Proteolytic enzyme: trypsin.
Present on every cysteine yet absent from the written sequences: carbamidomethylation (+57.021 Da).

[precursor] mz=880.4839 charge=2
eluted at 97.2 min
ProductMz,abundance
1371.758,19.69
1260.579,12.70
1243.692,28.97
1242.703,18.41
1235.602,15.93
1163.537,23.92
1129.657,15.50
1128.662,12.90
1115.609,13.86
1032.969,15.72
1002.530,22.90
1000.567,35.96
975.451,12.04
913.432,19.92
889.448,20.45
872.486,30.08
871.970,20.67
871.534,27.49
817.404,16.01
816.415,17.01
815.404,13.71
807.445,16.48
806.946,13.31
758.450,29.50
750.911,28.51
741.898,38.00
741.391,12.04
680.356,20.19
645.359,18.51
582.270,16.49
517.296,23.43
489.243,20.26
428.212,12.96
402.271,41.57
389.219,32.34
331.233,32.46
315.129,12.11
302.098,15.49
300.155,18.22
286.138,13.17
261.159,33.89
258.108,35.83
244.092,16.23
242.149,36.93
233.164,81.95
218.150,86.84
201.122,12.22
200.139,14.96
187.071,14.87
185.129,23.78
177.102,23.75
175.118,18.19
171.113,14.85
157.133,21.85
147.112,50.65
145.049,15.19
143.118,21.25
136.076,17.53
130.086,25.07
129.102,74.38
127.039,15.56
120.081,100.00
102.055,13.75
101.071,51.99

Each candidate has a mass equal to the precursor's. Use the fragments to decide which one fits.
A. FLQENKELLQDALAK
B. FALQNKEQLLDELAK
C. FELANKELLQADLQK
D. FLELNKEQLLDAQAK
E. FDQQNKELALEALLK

Candidate A: FLQENKELLQDALAK. Counting the matched b and y ions gives 20 for A, 5 for B, 3 for C, 9 for D and 3 for E.

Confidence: almost certain, 99%
Interpreted peaks: immonium Q 101.071, immonium E 102.055, immonium F 120.081, y1-18 129.102, y1-17 130.086, y1 147.112, internal AL-28 157.133, internal AL 185.129, internal DA 187.071, y2-18 200.139, y2-17 201.122, y2 218.150, a2 233.164, internal LQ 242.149, internal EN 244.092, internal QE 258.108, b2 261.159, internal DAL 300.155, internal QDA 315.129, y3 331.233, b3 389.219, y4 402.271, internal LQDA 428.212, y5 517.296, y6 645.359, y13-18^2 741.391, y13-17^2 741.898, y7 758.450, y14^2 806.946, b14^2 807.445, y8 871.534, prec-17^2 871.970, b7 889.448, y9 1000.567, b8 1002.530, b9 1115.609, y10 1128.662, y10 iso1 1129.657, y11 1242.703, b10 1243.692, y12 1371.758